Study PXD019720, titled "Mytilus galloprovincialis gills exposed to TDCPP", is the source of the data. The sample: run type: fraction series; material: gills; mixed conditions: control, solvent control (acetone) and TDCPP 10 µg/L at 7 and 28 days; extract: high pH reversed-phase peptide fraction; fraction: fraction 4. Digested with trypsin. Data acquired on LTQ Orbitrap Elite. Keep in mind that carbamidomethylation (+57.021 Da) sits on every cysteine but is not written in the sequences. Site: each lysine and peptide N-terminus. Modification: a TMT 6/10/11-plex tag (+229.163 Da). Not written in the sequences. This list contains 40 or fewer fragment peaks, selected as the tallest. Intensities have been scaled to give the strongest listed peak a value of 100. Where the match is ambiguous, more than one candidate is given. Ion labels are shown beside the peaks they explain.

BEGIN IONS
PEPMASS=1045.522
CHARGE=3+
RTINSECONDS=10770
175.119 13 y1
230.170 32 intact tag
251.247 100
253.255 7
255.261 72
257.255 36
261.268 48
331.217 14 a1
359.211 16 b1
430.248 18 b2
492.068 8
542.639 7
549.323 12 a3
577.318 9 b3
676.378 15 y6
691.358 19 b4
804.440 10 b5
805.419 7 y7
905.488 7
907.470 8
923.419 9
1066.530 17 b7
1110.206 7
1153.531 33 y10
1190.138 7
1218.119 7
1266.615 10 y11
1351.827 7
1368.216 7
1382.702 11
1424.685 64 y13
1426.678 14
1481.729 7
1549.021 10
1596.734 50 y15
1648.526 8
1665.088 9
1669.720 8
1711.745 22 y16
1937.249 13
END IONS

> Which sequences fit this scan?
EAFNLFDKDGDGTISCTELGTVMR
Est. probability: 99%
Lower-ranked matches: none